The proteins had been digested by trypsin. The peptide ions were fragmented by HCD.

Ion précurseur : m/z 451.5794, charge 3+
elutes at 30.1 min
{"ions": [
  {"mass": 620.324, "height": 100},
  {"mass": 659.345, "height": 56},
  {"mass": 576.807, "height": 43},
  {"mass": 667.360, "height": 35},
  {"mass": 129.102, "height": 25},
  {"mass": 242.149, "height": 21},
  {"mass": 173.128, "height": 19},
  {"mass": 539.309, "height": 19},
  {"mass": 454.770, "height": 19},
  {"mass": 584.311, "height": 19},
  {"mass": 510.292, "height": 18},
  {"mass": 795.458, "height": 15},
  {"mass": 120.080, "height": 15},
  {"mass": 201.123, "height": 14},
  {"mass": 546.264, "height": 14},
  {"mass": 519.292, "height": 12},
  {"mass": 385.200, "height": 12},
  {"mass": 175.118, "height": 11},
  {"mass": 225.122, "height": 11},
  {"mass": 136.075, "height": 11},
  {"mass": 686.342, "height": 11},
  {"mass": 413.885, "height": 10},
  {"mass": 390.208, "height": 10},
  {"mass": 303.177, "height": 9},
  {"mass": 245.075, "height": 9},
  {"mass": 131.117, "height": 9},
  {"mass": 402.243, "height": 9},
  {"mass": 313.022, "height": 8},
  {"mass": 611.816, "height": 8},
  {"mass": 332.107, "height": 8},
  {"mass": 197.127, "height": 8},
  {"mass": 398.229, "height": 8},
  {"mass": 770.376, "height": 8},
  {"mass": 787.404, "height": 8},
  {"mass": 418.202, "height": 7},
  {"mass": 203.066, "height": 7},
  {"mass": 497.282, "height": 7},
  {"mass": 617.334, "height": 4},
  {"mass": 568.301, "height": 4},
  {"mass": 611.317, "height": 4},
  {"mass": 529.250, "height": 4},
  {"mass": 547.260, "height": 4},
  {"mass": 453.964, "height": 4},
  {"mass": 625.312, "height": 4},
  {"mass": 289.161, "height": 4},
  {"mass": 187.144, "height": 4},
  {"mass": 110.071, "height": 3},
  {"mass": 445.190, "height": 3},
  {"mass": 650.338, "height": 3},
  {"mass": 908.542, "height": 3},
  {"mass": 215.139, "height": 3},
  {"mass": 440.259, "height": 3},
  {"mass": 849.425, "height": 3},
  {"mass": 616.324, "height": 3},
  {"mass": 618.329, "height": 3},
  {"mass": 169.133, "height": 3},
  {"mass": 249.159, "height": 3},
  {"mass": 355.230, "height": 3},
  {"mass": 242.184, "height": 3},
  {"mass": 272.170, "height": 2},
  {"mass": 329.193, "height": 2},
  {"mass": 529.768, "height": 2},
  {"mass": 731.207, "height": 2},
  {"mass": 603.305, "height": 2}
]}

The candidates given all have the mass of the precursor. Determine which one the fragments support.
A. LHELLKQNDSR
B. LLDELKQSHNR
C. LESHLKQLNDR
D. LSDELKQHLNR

D, peptide LSDELKQHLNR. In terms of matched b and y ions, the counts are 2 for A, 4 for B, 2 for C and 14 for D.

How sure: very high, 99%
Peak annotations: 110.07 is H immonium, 173.13 is a2, 175.12 is y1, 201.12 is b2, 203.07 is int. SD, 242.18 is int. LK, 245.08 is int. DE, 289.16 is y2, 332.11 is int. SDE, 398.23 is y6^2, 402.24 is y3, 413.89 is y10^3, 445.19 is b4, 454.77 is y7^2, 510.29 is y8-H2O^2, 519.29 is y8^2, 539.31 is y4, 568.30 is y9-NH3^2, 576.81 is y9^2, 611.32 is y10-H2O^2, 611.82 is y10-NH3^2, 620.32 is y10^2, 650.34 is y5-NH3, 667.36 is y5, 795.46 is y6, 908.54 is y7